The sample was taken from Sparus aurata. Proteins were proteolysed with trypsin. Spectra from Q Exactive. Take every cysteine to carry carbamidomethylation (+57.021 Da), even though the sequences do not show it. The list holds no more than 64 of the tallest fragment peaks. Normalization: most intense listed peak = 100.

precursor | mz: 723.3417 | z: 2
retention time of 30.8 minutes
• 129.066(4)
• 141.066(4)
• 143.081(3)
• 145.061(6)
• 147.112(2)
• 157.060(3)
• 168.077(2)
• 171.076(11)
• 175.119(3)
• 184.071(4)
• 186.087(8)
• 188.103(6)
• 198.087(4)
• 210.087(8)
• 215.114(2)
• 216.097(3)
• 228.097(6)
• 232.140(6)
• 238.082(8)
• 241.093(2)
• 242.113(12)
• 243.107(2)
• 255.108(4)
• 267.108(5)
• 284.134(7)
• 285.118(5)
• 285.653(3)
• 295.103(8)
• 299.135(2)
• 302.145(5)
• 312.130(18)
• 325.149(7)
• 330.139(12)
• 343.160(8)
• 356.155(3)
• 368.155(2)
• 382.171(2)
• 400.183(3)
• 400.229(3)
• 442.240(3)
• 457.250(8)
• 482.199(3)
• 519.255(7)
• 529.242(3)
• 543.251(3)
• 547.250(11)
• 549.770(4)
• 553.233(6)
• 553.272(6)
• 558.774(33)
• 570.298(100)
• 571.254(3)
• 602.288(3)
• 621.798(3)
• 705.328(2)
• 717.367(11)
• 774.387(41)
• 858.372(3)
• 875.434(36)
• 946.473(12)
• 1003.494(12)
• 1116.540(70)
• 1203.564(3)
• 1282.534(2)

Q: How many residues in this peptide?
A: It has 17 residues.

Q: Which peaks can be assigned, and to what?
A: y1+ +R at 175.119, y2+ +G at 232.140, y4+ +PA at 400.229, y5+ +G at 457.250, y6+ +P[+15.9949] at 570.298, y7+ +F at 717.367, y8+ +G at 774.387, y9+ +T at 875.434, y10+ +A at 946.473, y11+ +G at 1003.494, y12+ +P[+15.9949] at 1116.540, y12++ at 558.774, y13+ +S at 1203.564, y13++ at 602.288, b3+ +GGA at 186.087, b4+ +G at 243.107, b5+ +S at 330.139, y2-NH3+ at 215.114, y6-NH3+ at 553.272, y12-H2O++ at 549.770, y14-H2O++ at 621.798, b3-H2O+ at 168.077, b5-H2O+ at 312.130, b7-H2O+ at 482.199, b8-H2O+ at 553.233, b11-H2O+ at 858.372, a5+ at 302.145, GA internal at 129.066, P[+15.9949]G-CO internal at 143.081, GS internal at 145.061, P[+15.9949]G internal at 171.076, AGS-H2O internal at 198.087, AGS internal at 216.097, P[+15.9949]GA internal at 242.113, P[+15.9949]GAT internal at 343.160, P[+15.9949]GATG internal at 400.183, P[+15.9949]GATGF internal at 547.250

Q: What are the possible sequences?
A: GGAGSP[+15.9949]GATGFP[+15.9949]GPAGR
Match confidence: very likely, 90%

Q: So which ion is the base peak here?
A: The ion at m/z 570.298 is y6+, corresponding to the last 6 residues (PGPAGR), charge 1+.

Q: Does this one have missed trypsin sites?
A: It has none.